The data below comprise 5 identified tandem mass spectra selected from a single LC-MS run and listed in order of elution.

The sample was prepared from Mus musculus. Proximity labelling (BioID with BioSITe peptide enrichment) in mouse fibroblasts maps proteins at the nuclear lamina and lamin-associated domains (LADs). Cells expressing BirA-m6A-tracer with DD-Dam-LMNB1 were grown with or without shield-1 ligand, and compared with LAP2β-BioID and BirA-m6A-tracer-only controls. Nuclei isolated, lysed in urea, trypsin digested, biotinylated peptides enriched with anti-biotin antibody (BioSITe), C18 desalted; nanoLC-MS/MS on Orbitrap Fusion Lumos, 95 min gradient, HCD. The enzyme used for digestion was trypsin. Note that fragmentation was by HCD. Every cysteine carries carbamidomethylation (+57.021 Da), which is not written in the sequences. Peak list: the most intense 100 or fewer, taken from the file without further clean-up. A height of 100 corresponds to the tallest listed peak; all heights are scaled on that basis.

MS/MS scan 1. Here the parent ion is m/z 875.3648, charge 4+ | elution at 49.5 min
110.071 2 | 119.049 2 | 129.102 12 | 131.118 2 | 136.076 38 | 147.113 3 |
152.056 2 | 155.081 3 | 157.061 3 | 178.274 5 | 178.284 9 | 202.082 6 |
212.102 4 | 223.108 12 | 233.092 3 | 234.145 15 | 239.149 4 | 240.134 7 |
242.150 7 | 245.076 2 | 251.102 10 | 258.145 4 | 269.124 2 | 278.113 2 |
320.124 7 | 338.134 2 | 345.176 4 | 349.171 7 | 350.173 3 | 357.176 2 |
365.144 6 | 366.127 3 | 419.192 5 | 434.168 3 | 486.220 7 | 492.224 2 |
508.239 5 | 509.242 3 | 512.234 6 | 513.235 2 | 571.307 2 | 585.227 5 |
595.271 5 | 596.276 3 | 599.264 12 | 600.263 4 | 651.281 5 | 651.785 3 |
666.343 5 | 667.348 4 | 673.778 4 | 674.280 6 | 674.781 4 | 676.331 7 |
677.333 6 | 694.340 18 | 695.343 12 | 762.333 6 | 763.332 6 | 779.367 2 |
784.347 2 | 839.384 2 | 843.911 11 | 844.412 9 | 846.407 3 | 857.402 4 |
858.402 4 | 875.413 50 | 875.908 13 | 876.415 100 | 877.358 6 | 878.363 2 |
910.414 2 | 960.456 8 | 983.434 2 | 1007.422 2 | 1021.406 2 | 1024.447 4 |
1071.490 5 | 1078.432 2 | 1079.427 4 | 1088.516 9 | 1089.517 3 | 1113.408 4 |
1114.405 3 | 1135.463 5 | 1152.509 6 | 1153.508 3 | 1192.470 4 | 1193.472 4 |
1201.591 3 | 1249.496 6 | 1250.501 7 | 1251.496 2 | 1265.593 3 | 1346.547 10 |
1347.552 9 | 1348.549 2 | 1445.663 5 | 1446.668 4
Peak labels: 147.11 -> y1 +K, 234.15 -> y2 +S, 349.17 -> y3 +D, 512.23 -> y4 +Y, 599.26 -> y5 +S, 762.33 -> y6 +Y, 877.36 -> y7 +D, 1021.41 -> y9 +GS, 1078.43 -> y10 +G, 1135.46 -> y11 +G, 1192.47 -> y12 +G, 1249.50 -> y13 +G, 1346.55 -> y14 +P, 673.78 -> y14^2, 651.28 -> b18^3, 129.10 -> y1-H2O, 239.15 -> b2-H2O, 240.13 -> b2-NH3, 839.38 -> b8-NH3, 983.43 -> b10-NH3, 492.22 -> b10-NH3^2, 202.08 -> int GGS, 212.10 -> int PGG, 269.12 -> int PGGG, 278.11 -> int GYG, 320.12 -> int SYS-H2O, 338.13 -> int SYS, 365.14 -> int YSN, 366.13 -> int SDY, 110.07 -> immonium H, 136.08 -> immonium Y, 350.17 -> y3+i, 513.24 -> y4+i, 600.26 -> y5+i, 674.28 -> y14^2+i, 674.78 -> y14^2+2i, 763.33 -> y6+i, 878.36 -> y7+i, 1193.47 -> y12+i, 1250.50 -> y13+i, 1251.50 -> y13+2i, 1347.55 -> y14+i, 1348.55 -> y14+2i
Proposed peptide: QKGYGHGQGSYSSYSNSYNSPGGGGGSDYSYDSK
ID confidence: fairly confident, 90%
Modifications: none
Protein match: Interleukin enhancer-binding factor 3 (Ilf3, Q9Z1X4)
Probably co-isolated: LQDEIQNMKEEM[Oxidation]AR [z=2] - 242.15 -> b2, 357.18 -> b3, 486.22 -> b4, 779.37 -> y6, 910.41 -> y7, 1024.45 -> y8, 1152.51 -> y9, 1265.59 -> y10

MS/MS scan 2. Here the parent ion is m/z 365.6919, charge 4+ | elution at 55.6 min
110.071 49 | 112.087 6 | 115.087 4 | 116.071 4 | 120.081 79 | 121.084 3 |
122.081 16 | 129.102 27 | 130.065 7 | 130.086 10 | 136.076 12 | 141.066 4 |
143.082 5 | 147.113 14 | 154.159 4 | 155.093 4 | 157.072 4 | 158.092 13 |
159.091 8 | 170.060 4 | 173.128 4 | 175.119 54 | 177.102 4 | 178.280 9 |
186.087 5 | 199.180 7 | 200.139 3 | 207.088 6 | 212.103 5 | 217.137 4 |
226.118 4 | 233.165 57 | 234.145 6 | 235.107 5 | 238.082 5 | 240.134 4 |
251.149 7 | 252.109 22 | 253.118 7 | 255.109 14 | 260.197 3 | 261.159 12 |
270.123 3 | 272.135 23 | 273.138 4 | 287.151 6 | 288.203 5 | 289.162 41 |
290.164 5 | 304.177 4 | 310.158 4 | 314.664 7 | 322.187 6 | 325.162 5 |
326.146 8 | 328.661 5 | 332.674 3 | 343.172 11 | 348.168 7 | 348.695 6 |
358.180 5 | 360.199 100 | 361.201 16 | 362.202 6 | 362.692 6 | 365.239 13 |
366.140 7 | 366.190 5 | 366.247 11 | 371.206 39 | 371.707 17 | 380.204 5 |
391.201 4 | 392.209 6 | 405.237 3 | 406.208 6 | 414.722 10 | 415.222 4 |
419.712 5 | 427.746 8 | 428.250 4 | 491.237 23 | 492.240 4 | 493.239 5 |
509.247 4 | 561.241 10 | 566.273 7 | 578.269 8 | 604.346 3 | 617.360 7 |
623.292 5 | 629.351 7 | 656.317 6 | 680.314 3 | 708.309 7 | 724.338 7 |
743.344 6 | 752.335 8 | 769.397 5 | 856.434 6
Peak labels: 175.12 -> y1 +R, 289.16 -> y2 +N, 360.20 -> y3 +A, 491.24 -> y4 +M, 578.27 -> y5 +S, 252.11 -> b2 +HN, 380.20 -> b3 +K, 509.25 -> b4 +E, 656.32 -> b5 +F, 328.66 -> b5^2, 769.40 -> b6 +L, 391.20 -> b10^3, 158.09 -> y1-NH3, 272.14 -> y2-NH3, 343.17 -> y3-NH3, 561.24 -> y5-NH3, 186.09 -> int AN, 233.17 -> int FL-CO, 261.16 -> int FL, 110.07 -> immonium H, 112.09 -> immonium R-NH3, 120.08 -> immonium F, 121.08 -> immonium F+i, 273.14 -> y2-NH3+i, 290.16 -> y2+i, 361.20 -> y3+i, 362.20 -> y3+2i, 492.24 -> y4+i
Proposed peptide: HNKEFLLSMANR
ID confidence: confident, 99%
Modifications: none
Protein match: Peptidyl-prolyl cis-trans isomerase G (Ppig, A2AR02)

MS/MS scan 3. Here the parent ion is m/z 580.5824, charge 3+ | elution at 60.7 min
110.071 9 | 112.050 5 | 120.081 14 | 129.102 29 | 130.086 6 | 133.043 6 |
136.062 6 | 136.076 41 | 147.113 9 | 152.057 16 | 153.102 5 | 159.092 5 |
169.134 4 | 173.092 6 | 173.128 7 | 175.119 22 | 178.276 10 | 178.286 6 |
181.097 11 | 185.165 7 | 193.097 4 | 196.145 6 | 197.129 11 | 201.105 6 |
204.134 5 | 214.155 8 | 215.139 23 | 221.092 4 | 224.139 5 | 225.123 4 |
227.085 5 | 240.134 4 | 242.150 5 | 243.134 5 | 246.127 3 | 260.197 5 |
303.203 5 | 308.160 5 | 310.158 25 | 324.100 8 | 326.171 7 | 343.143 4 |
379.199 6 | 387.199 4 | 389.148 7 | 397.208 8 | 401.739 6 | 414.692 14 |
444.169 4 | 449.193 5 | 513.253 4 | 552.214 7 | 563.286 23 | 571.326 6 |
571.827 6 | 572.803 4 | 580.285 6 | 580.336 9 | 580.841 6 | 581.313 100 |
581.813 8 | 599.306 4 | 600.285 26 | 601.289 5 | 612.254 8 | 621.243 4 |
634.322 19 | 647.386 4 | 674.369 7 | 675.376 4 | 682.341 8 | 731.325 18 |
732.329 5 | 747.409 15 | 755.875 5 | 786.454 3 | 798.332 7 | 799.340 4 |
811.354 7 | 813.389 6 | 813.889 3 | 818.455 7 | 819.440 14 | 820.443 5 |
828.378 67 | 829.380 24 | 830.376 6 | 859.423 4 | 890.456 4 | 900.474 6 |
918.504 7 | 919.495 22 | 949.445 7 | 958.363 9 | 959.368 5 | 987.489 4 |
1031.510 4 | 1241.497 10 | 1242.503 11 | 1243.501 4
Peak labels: 175.12 -> y1 +R, 513.25 -> y4 +SNH, 600.29 -> y5 +S, 731.33 -> y6 +M, 828.38 -> y7 +P, 414.69 -> y7^2, 324.10 -> b2 +YC, 552.21 -> b4 +LD, 811.35 -> y7-NH3, 389.15 -> int CLD, 110.07 -> immonium H, 133.04 -> immonium C(cam), 136.08 -> immonium Y, 601.29 -> y5+i, 732.33 -> y6+i, 829.38 -> y7+i, 830.38 -> y7+2i
Proposed peptide: YCLDCSLPMSSNHR
ID confidence: confident, 99%
Modifications: only the fixed ones
Protein match: Zinc finger CCHC domain-containing protein 7 (Zcchc7, B1AX39)
Probably co-isolated: EITALAPSTMK [z=2] - 147.11 -> y1, 243.13 -> b2, 379.20 -> y3, 563.29 -> y5, 634.32 -> y6, 747.41 -> y7, 919.50 -> y9

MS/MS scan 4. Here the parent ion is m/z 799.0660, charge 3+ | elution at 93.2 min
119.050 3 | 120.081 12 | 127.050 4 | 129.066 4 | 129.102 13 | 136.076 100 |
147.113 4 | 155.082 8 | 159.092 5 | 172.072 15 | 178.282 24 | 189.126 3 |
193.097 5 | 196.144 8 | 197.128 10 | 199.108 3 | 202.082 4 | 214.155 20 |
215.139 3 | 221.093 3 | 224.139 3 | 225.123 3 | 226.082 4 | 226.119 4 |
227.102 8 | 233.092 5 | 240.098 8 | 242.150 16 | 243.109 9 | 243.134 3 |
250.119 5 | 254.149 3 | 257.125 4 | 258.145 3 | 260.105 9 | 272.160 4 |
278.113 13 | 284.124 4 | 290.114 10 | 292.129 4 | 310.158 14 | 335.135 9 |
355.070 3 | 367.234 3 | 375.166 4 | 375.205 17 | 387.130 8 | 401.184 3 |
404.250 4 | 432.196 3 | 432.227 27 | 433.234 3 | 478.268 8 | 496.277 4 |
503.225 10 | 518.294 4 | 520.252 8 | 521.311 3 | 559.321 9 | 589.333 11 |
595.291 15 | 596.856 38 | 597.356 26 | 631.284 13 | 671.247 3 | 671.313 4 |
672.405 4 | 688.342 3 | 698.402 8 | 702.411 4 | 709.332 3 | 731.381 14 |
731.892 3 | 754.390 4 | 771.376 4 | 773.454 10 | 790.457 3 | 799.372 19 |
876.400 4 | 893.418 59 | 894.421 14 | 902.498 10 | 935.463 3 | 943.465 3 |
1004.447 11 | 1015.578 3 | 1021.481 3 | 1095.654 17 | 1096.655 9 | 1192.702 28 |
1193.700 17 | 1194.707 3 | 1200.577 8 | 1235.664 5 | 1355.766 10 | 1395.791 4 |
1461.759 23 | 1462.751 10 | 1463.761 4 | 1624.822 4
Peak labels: 147.11 -> y1 +K, 404.25 -> y3 +KE, 518.29 -> y4 +N, 589.33 -> y5 +A, 702.41 -> y6 +L, 773.45 -> y7 +A, 902.50 -> y8 +E, 1015.58 -> y9 +L, 1235.66 -> y11 +GY, 1461.76 -> y13 +PE, 731.38 -> y13^2, 1624.82 -> y14 +Y, 225.12 -> b2 +[Gln->pyro-Glu]-QL, 496.28 -> b5 +GLT, 771.38 -> b7 +M[Oxidation]Q, 129.10 -> y1-H2O, 258.15 -> y2-H2O, 478.27 -> b5-H2O, 197.13 -> a2, 254.15 -> a3, 272.16 -> int GLT, 284.12 -> int PEG, 136.08 -> immonium Y, 1462.75 -> y13+i, 1463.76 -> y13+2i
Proposed peptide: [Gln->pyro-Glu]-QLGLTM[Oxidation]QYPEGYLEALANKEK
ID confidence: confident, 99%
Modifications: cyclisation to pyroglutamate on the N-terminus and oxidation on M6
Protein match: E3 ubiquitin-protein ligase UHRF1 (Uhrf1, Q8VDF2)

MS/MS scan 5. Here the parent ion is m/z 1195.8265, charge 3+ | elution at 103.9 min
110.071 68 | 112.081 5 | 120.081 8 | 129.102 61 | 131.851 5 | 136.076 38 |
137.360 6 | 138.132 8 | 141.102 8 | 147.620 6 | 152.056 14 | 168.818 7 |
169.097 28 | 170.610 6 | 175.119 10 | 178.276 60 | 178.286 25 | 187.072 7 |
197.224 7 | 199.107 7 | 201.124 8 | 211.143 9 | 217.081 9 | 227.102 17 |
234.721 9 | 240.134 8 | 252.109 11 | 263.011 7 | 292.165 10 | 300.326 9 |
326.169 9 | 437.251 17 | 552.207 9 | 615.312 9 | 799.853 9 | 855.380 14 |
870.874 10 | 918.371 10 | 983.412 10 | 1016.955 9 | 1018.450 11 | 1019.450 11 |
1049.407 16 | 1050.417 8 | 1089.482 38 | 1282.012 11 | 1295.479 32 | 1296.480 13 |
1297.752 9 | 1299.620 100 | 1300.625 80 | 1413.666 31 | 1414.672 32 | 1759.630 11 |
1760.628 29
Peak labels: 175.12 -> y1 +R, 437.25 -> y3 +YV, 855.38 -> y7, 1018.45 -> y8 +Y, 1089.48 -> y9 +A, 1299.62 -> y11 +PL, 1413.67 -> y12 +N, 918.37 -> b7, 1049.41 -> b8 +M, 1295.48 -> b10 +MD, 1759.63 -> b14, 552.21 -> b5-NH3, 187.07 -> int AD, 211.14 -> int PL, 217.08 -> int SE, 252.11 -> int HN, 110.07 -> immonium H, 120.08 -> immonium F, 136.08 -> immonium Y, 1019.45 -> y8+i, 1050.42 -> b8+i, 1296.48 -> b10+i, 1300.63 -> y11+i, 1414.67 -> y12+i
Proposed peptide: [Gln->pyro-Glu]-QADRDWYMMDEGYDEFHNPLAYSSEDYVR
ID confidence: fairly confident, 90%
Modifications: cyclisation to pyroglutamate on the N-terminus